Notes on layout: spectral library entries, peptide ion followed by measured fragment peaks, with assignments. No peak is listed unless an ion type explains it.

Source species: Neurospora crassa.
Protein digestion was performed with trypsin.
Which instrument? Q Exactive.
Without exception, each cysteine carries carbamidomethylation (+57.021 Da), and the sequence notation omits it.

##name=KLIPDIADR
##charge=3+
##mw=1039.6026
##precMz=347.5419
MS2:
[112.087,7] = imm R-NH3, [158.092,21] = y1-NH3, [175.119,100] = y1, [273.119,12] = y2-NH3, [290.145,20] = y2, [326.171,8] = int(IPD),
[327.277,6] = a3, [337.259,19] = b3-H2O, [338.240,7] = b3-NH3, [355.270,40] = b3, [361.183,65] = y3, [474.266,16] = y4,
[567.351,15] = b5
Probability correct: 0.99